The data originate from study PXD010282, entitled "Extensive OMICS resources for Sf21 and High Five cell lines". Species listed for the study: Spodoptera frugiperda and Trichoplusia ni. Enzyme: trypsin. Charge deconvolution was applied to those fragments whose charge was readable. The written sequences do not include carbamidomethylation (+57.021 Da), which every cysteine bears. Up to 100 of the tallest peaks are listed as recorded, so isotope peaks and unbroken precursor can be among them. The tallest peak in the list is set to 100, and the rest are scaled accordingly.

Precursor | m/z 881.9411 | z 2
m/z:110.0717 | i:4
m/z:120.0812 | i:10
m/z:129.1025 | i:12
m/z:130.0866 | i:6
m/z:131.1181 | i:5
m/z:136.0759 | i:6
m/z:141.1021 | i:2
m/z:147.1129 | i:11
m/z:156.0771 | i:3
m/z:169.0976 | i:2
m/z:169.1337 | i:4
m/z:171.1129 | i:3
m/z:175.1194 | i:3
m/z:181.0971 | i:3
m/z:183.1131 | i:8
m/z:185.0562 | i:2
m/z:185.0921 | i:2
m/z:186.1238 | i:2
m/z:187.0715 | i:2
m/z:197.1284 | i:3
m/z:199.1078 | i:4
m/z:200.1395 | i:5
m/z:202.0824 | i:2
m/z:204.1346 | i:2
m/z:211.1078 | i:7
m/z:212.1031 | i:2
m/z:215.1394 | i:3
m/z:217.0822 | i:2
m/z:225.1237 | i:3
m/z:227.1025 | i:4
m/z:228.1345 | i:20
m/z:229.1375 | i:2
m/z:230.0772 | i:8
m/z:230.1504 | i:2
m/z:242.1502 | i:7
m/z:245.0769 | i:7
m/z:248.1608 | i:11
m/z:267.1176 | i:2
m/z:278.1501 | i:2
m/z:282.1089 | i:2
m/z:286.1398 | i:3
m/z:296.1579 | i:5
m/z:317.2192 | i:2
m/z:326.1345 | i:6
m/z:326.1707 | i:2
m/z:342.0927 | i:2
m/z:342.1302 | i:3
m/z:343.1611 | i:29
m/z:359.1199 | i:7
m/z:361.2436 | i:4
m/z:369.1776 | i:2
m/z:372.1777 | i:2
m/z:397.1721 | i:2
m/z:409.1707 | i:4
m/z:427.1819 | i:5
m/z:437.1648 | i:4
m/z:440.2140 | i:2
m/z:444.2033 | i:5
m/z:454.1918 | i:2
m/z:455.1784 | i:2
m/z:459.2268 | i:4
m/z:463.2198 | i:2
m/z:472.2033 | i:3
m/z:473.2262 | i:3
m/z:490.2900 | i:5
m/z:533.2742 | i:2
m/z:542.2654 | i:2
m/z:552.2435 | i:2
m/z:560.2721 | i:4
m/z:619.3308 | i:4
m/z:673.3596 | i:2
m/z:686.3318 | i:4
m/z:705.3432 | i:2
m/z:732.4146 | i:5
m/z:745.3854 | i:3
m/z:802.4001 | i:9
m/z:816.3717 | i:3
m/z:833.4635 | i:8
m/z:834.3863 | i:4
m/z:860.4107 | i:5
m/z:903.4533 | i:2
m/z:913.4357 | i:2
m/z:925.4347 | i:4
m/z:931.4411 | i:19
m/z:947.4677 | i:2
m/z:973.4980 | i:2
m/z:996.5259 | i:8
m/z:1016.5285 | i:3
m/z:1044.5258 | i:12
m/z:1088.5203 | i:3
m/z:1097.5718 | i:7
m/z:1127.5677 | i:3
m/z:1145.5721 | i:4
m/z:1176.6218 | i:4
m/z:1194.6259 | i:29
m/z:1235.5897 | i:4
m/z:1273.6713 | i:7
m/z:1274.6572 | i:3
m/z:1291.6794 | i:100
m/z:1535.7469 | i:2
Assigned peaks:
y1	147.1129
y2	248.1608
y3	361.2436
y4	490.2900
y5	619.3308
y6	732.4146
y7	833.4635
y8	996.5259
y9	1097.5718
y10	1194.6259
y11	1291.6794
y13	1535.7469
b2	228.1345
b3	343.1611
b4	472.2033
y1-H2O	129.1025
y1-NH3	130.0866
y2-H2O	230.1504
y10-H2O	1176.6218
y11-H2O	1273.6713
y11-NH3	1274.6572
b2-NH3	211.1078
b3-NH3	326.1345
b4-H2O	454.1918
b4-NH3	455.1784
a2	200.1395
PT-CO internal	171.1129
PT-H2O internal	181.0971
TL-H2O internal	197.1284
PT internal	199.1078
ND-CO internal	202.0824
TL internal	215.1394
DE-CO internal	217.0822
EP internal	227.1025
ND internal	230.0772
DE internal	245.0769
DEP internal	342.1302
NDE internal	359.1199
LEE internal	372.1777
PPTY internal	459.2268
PTYT internal	463.2198
TLEE internal	473.2262
PPTYT internal	560.2721
PPTYTL internal	673.3596
PTYTLE internal	705.3432
Y immonium	136.0759
b2 iso1	229.1375
Interpretation: LNDEPPTYTLEEITK (high)
Modified residues: none
Elemental formula: C78H123N17O29
Mass error: +0.2 ppm
Matched intensity: 66%
Bonds covered: 13 of 14
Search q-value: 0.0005
Observed mass: 1761.868 Da
Residues whose order the peaks leave open: L1-N2